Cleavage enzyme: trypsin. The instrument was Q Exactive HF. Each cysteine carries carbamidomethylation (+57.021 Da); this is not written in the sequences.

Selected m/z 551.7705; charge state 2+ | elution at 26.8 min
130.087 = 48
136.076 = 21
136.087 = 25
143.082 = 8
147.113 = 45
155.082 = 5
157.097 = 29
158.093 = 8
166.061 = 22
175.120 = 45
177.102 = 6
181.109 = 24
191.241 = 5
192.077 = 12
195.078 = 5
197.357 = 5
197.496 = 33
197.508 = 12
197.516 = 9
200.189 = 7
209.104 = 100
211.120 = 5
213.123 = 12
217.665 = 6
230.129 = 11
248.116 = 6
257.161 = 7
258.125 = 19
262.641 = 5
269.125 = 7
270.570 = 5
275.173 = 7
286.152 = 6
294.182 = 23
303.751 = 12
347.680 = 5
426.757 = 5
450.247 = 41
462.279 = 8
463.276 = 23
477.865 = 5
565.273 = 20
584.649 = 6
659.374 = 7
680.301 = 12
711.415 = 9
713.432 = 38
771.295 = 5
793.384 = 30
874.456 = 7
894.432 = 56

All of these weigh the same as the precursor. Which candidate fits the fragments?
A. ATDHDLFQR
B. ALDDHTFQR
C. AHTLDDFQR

C fits best. b and y ions matched: 2 for A, 2 for B and 7 for C.

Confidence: near certain, 99%
Peaks accounted for:
- y1, 175.120
- y3, 450.247
- y4, 565.273
- y5, 680.301
- y6, 793.384
- y7, 894.432
- b2, 209.104
- y1-NH3, 158.093
- y2-NH3, 286.152
- a2, 181.109